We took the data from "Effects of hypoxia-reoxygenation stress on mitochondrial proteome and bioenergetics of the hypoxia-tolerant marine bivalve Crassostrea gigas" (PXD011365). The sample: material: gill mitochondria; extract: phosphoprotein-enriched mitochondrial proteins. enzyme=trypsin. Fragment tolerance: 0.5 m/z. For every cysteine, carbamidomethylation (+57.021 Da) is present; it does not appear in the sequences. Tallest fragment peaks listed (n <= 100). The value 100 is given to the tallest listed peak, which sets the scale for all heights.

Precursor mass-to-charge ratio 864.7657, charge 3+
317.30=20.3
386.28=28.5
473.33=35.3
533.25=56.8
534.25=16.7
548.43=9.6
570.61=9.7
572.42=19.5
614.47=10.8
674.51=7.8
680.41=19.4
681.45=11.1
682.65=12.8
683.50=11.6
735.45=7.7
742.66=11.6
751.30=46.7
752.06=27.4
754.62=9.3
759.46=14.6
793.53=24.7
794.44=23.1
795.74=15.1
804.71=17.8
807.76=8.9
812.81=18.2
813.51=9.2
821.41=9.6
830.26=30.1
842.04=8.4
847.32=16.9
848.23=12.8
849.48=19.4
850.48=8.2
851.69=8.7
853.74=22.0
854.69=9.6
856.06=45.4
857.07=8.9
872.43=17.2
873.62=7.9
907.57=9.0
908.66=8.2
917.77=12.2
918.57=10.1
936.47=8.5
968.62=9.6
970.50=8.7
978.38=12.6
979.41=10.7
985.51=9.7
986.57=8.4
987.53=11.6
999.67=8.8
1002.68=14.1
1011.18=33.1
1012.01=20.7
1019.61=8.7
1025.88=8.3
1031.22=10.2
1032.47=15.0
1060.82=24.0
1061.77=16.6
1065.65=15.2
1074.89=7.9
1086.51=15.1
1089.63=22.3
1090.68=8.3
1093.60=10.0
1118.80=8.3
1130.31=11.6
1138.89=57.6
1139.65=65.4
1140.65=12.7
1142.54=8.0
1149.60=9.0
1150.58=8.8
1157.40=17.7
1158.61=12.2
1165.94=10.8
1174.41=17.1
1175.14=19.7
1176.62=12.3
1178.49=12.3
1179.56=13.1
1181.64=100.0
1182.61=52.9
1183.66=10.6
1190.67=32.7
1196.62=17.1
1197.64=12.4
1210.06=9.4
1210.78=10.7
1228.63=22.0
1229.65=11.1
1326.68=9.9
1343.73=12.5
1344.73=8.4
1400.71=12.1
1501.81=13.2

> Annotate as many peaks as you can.
317.30 = y3 | 473.33 = y5 | 572.42 = y6 | 735.45 = y7 | 751.30 = b16 2+ | 759.46 = b8 | 804.71 = y16 2+ | 849.48 = y8 | 850.48 = y8 iso1 | 872.43 = b9 or b18 2+ | 917.77 = y18 2+ | 985.51 = b10 | 1011.18 = b20 2+ | 1060.82 = b21 2+ | 1086.51 = b11 | 1138.89 = b23 2+ | 1139.65 = b12-H2O | 1149.60 = y11 | 1174.41 = b24 2+ | 1228.63 = b13 | 1229.65 = b13 iso1

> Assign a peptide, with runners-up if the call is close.
NVGSAMAQLLTAASQGNENYVGVAAR (confident)

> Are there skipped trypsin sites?
The peptide contains none.

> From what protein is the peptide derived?
Talin-1 (A0A8W8NQ89), residues 1083 to 1108; number of other genes with the same peptide: 7.